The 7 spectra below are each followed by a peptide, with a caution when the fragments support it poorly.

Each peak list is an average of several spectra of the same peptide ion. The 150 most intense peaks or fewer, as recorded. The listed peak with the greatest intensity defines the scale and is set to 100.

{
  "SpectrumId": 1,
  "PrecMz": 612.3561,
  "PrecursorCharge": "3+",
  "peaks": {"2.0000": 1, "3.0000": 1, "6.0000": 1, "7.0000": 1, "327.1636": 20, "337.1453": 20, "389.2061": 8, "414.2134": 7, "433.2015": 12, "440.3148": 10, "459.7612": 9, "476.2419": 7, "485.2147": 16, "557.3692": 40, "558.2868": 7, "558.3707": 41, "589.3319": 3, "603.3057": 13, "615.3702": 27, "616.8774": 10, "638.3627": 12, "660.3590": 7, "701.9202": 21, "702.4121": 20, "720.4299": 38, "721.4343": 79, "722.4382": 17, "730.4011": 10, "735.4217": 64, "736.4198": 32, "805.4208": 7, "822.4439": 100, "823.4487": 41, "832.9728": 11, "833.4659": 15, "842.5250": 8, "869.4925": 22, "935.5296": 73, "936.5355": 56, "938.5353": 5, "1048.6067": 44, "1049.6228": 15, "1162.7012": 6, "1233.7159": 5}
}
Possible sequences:
  VADFGLALLLSPAHAIAR 90%
Ion assignments: b(4) = 433.20 | y(9)-NH3++ = 459.76 | b(6) = 603.31 | y(12)++ = 616.88 | y(6) = 638.36 | y(14)++ = 701.92 | y(14)++ M+1 = 702.41 | y(7) = 735.42 | y(7) M+1 = 736.42 | y(8)-NH3 = 805.42 | y(8) = 822.44 | y(8) M+1 = 823.45 | y(16)++ = 832.97 | y(16)++ M+1 = 833.47 | y(9) = 935.53 | y(9) M+1 = 936.54 | y(10) = 1048.61 | y(10) M+1 = 1049.62

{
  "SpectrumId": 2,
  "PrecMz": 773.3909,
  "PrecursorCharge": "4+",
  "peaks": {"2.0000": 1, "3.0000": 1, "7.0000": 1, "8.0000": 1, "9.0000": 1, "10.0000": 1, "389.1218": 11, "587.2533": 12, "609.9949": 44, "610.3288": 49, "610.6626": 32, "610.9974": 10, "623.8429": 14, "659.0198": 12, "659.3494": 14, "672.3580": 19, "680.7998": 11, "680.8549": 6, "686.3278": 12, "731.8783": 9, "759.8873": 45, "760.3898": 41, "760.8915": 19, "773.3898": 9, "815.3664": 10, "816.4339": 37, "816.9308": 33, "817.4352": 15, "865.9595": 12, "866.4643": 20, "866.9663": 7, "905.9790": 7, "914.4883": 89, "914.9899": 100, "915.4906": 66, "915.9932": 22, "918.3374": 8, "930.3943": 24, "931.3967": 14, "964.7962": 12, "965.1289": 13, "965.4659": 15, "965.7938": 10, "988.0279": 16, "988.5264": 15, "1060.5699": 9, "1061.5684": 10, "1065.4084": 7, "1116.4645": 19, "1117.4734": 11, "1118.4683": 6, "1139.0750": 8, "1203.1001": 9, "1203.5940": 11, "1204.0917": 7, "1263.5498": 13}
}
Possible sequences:
  VVSGDEVEDWFPVIGTN[Deamidated]GKPYKPDTALR 90%
Ion assignments: SGDE internal = 389.12 | b(6) = 587.25 | y(17)+++ = 609.99 | y(17)+++ M+1 = 610.33 | y(17)+++ M+2 = 610.66 | y(17)+++ M+3 = 611.00 | y(18)+++ = 659.02 | y(18)+++ M+1 = 659.35 | y(6) = 672.36 | y(12)++ = 680.85 | b(7) = 686.33 | y(14)++ = 759.89 | y(14)++ M+1 = 760.39 | y(14)++ M+2 = 760.89 | precursor++++ = 773.39 | b(8) = 815.37 | y(15)++ = 816.43 | y(15)++ M+1 = 816.93 | y(15)++ M+2 = 817.44 | y(16)++ = 865.96 | y(16)++ M+1 = 866.46 | y(16)++ M+2 = 866.97 | y(17)-NH3++ = 905.98 | y(17)++ = 914.49 | y(17)++ M+1 = 914.99 | y(17)++ M+2 = 915.49 | y(17)++ M+3 = 915.99 | b(9) = 930.39 | b(9) M+1 = 931.40 | y(26)+++ = 964.80 | y(26)+++ M+1 = 965.13 | y(26)+++ M+2 = 965.47 | y(26)+++ M+3 = 965.79 | y(18)++ = 988.03 | y(18)++ M+1 = 988.53 | y(9) = 1060.57 | y(9) M+1 = 1061.57 | b(10) = 1116.46 | b(10) M+1 = 1117.47 | b(10) M+2 = 1118.47 | y(21)++ = 1203.10 | y(21)++ M+1 = 1203.59 | y(21)++ M+2 = 1204.09 | b(11) = 1263.55

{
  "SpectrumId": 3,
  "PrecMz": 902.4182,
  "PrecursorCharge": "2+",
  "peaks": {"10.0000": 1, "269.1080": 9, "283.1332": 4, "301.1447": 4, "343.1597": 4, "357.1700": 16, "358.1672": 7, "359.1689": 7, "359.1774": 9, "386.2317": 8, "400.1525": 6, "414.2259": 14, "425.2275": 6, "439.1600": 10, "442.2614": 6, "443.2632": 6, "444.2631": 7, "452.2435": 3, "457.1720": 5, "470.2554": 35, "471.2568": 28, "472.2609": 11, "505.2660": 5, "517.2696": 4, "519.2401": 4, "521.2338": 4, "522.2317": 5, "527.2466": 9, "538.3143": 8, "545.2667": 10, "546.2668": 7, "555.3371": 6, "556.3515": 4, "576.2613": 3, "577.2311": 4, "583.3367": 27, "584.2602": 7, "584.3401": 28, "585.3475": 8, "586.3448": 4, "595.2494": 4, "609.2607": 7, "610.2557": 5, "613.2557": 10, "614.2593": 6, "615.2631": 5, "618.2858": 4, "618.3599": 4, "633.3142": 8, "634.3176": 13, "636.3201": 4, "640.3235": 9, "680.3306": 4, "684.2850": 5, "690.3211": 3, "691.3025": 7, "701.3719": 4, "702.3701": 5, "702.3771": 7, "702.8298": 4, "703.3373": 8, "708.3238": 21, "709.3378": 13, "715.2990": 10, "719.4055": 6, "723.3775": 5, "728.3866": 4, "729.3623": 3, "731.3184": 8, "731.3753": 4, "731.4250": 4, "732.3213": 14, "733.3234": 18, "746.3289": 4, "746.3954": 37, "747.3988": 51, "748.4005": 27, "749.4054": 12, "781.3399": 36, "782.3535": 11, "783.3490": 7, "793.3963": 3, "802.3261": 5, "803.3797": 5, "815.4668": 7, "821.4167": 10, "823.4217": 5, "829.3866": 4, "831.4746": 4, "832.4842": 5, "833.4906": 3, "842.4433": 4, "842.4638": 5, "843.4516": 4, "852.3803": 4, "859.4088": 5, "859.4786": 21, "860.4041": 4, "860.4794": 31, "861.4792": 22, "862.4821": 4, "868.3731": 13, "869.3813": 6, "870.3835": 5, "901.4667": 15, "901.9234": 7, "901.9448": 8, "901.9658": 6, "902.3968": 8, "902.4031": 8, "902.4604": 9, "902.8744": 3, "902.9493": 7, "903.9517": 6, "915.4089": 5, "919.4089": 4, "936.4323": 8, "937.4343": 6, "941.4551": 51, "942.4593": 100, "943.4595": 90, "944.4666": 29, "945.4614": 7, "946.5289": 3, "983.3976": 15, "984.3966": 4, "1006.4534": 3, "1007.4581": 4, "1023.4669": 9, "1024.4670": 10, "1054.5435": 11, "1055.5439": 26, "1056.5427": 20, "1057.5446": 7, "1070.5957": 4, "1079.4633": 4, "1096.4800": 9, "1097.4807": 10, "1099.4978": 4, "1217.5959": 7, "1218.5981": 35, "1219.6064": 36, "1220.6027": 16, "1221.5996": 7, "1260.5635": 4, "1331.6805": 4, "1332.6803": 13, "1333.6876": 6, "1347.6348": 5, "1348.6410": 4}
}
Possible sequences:
  VSNIMYLDSPAGVGMSY 99%
Ion assignments: y(2) = 269.11 | b(3)-H2O = 283.13 | b(3) = 301.14 | NIM internal = 359.17 | a(4) = 386.23 | y(3) = 400.15 | b(4) = 414.23 | y(4)-H2O = 439.16 | y(4) = 457.17 | a(5) = 517.27 | NIMY internal = 522.23 | b(5)-H2O = 527.25 | b(5) = 545.27 | b(5) M+1 = 546.27 | y(6)-H2O = 595.25 | y(6) = 613.26 | y(6) M+1 = 614.26 | y(6) M+2 = 615.26 | a(6) = 680.33 | y(7) = 684.29 | b(6)-H2O = 690.32 | b(6)-NH3 = 691.30 | b(6) = 708.32 | b(6) M+1 = 709.34 | y(8) = 781.34 | y(8) M+1 = 782.35 | y(8) M+2 = 783.35 | b(7) = 821.42 | y(9) = 868.37 | y(9) M+1 = 869.38 | y(9) M+2 = 870.38 | precursor++ = 902.40 | b(8)-NH3 = 919.41 | b(8) = 936.43 | b(8) M+1 = 937.43 | y(10) = 983.40 | y(10) M+1 = 984.40 | b(9)-NH3 = 1006.45 | b(9) = 1023.47 | b(9) M+1 = 1024.47 | y(11) = 1096.48 | y(11) M+1 = 1097.48 | b(13) = 1347.63 | b(13) M+1 = 1348.64

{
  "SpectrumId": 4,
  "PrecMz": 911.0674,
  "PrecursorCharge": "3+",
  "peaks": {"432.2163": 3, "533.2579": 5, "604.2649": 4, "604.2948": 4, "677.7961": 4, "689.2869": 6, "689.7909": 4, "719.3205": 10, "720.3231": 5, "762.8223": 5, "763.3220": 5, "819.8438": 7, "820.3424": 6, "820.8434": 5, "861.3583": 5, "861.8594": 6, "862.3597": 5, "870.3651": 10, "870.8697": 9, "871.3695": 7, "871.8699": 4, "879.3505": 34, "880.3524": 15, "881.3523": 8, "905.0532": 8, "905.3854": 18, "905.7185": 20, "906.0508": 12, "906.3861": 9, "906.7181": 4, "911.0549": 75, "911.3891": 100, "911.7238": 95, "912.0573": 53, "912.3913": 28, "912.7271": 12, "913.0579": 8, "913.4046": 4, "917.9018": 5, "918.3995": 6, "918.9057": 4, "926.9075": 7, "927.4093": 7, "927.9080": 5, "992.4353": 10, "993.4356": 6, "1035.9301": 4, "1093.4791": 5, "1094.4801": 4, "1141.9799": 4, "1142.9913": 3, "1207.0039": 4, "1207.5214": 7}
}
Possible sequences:
  YGVENVNDHFMAFNTIC[Carbamidomethyl]DATQER 90%
Ion assignments: y(3) = 432.22 | y(4) = 533.26 | y(10)++ = 604.26 | y(5) = 604.29 | y(11)++ = 677.80 | b(12)++ = 689.29 | b(12)++ M+1 = 689.79 | y(6) = 719.32 | y(6) M+1 = 720.32 | b(13)++ = 762.82 | b(13)++ M+1 = 763.32 | b(14)++ = 819.84 | b(14)++ M+1 = 820.34 | b(14)++ M+2 = 820.84 | b(15)-NH3++ = 861.86 | b(15)-NH3++ M+1 = 862.36 | b(15)++ = 870.37 | b(15)++ M+1 = 870.87 | b(15)++ M+2 = 871.37 | b(15)++ M+3 = 871.87 | y(7) = 879.35 | y(7) M+1 = 880.35 | y(7) M+2 = 881.35 | precursor-H2O+++ = 905.05 | precursor-NH3+++ = 905.39 | precursor-NH3+++ M+1 = 905.72 | precursor-NH3+++ M+2 = 906.05 | precursor-NH3+++ M+3 = 906.39 | precursor+++ = 911.05 | precursor+++ M+1 = 911.39 | precursor+++ M+2 = 911.72 | precursor+++ M+3 = 912.06 | b(16)-H2O++ = 917.90 | b(16)-H2O++ M+1 = 918.40 | b(16)-H2O++ M+2 = 918.91 | b(16)++ = 926.91 | b(16)++ M+1 = 927.41 | b(16)++ M+2 = 927.91 | y(8) = 992.44 | y(8) M+1 = 993.44 | y(9) = 1093.48 | y(9) M+1 = 1094.48 | y(19)++ = 1141.98 | y(10) = 1207.52

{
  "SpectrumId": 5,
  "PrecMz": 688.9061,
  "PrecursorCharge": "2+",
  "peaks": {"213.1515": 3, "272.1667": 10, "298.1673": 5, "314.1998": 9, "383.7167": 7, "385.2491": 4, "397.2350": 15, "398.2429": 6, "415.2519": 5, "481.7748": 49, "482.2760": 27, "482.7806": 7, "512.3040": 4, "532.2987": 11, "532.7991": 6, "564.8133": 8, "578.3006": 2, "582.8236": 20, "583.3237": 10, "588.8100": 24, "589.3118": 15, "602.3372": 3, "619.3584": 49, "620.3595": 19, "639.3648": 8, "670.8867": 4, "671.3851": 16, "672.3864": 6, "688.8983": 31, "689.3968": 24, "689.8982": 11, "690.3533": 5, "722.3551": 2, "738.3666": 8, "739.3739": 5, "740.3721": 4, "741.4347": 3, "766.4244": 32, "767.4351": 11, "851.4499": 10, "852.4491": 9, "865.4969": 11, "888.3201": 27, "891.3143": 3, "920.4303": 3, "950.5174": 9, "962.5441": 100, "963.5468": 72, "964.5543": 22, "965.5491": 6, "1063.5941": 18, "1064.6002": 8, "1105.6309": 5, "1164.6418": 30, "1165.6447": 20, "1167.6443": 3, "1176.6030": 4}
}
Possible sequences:
  VITTPVFPHIPR 99%
Ion assignments: b(2) = 213.15 | y(2) = 272.17 | TPV internal = 298.17 | b(3) = 314.20 | y(6)++ = 383.72 | y(3) = 385.25 | b(4)-H2O = 397.24 | b(4)-H2O M+1 = 398.24 | b(4) = 415.25 | y(8)++ = 481.77 | y(8)++ M+1 = 482.28 | y(8)++ M+2 = 482.78 | b(5) = 512.30 | y(9)++ = 532.30 | y(9)++ M+1 = 532.80 | PVFPH internal = 578.30 | y(10)++ = 582.82 | y(10)++ M+1 = 583.32 | y(5)-NH3 = 602.34 | y(5) = 619.36 | y(5) M+1 = 620.36 | y(11)++ = 639.36 | precursor++ = 688.90 | precursor++ M+1 = 689.40 | precursor++ M+2 = 689.90 | y(6) = 766.42 | y(6) M+1 = 767.44 | y(7) = 865.50 | y(8) = 962.54 | y(8) M+1 = 963.55 | y(8) M+2 = 964.55 | y(8) M+3 = 965.55 | y(9) = 1063.59 | y(9) M+1 = 1064.60 | b(10) = 1105.63 | y(10) = 1164.64 | y(10) M+1 = 1165.64

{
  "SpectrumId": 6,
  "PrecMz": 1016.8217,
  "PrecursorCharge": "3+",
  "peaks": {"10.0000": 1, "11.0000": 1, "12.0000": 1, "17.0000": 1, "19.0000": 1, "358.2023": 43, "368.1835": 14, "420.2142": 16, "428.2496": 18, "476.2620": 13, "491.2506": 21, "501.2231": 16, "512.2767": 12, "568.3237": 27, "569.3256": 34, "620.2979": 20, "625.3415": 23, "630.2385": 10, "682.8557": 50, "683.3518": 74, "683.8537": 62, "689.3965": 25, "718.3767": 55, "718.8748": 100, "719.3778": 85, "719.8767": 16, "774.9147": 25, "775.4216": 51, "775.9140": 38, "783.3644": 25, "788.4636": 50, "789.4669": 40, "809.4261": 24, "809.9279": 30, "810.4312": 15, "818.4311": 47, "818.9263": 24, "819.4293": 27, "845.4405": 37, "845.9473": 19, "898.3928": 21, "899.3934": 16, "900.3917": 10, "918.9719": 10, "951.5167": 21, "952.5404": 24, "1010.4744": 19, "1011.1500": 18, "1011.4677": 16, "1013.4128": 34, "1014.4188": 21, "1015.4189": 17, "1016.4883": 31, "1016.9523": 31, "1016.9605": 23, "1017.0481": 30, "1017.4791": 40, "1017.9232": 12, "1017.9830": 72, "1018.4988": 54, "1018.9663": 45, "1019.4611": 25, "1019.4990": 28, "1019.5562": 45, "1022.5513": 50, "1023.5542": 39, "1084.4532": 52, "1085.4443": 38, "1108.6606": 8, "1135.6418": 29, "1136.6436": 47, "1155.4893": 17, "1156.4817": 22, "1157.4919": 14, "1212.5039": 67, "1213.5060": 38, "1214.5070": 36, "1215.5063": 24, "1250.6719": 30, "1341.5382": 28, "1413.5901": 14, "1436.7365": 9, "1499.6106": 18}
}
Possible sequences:
  VPIPPGQVYAIN[Deamidated]DALSAEGAADDYEAC[Carbamidomethyl]LK 99%
Ion assignments: y(3) = 420.21 | y(4) = 491.25 | y(5) = 620.30 | b(7) = 689.40 | y(6) = 783.36 | b(8) = 788.46 | b(8) M+1 = 789.47 | y(7) = 898.39 | y(7) M+1 = 899.39 | y(7) M+2 = 900.39 | b(9) = 951.52 | precursor-NH3+++ = 1011.15 | precursor-NH3+++ M+1 = 1011.47 | y(8) = 1013.41 | y(8) M+1 = 1014.42 | y(8) M+2 = 1015.42 | b(10) = 1022.55 | b(10) M+1 = 1023.55 | y(9) = 1084.45 | y(9) M+1 = 1085.44 | b(11) = 1135.64 | y(10) = 1155.49 | y(10) M+1 = 1156.48 | y(10) M+2 = 1157.49 | y(11) = 1212.50 | y(11) M+1 = 1213.51 | y(11) M+2 = 1214.51 | y(11) M+3 = 1215.51 | b(12) = 1250.67 | y(12) = 1341.54 | b(14) = 1436.74 | y(14) = 1499.61

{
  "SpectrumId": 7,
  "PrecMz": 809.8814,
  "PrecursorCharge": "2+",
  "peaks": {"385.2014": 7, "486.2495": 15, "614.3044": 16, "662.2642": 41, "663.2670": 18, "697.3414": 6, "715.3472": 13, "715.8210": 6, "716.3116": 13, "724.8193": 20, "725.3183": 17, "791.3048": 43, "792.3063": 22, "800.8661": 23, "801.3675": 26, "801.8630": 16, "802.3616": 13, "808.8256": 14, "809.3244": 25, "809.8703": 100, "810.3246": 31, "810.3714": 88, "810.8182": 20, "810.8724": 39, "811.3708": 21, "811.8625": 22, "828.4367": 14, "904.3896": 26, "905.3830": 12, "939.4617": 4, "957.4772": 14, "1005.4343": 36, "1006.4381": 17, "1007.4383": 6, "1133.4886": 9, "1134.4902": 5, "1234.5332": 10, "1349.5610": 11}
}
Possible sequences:
  VAVDTQTLEGNN[Deamidated]DGGK 55%
  VAVDTQTLEGN[Deamidated]NDGGK 45%
Positional isomers that this scan does not fully resolve.
Ion assignments (best match): b(4) = 385.20 | b(5) = 486.25 | b(6) = 614.30 | y(7) = 662.26 | y(7) M+1 = 663.27 | b(7)-H2O = 697.34 | b(7) = 715.35 | y(14)-H2O++ = 715.82 | y(14)-NH3++ = 716.31 | y(14)++ = 724.82 | y(14)++ M+1 = 725.32 | y(8) = 791.30 | y(8) M+1 = 792.31 | precursor-H2O++ = 800.87 | precursor-H2O++ M+1 = 801.37 | precursor-H2O++ M+2 = 801.86 | precursor-H2O++ M+3 = 802.36 | precursor++ = 809.87 | precursor++ M+1 = 810.37 | precursor++ M+2 = 810.87 | precursor++ M+3 = 811.37 | b(8) = 828.44 | y(9) = 904.39 | y(9) M+1 = 905.38 | b(9)-H2O = 939.46 | b(9) = 957.48 | y(10) = 1005.43 | y(10) M+1 = 1006.44 | y(10) M+2 = 1007.44 | y(11) = 1133.49 | y(11) M+1 = 1134.49 | y(12) = 1234.53 | y(13) = 1349.56

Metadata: Species sampled: Zea mays. Fragmentation | CID.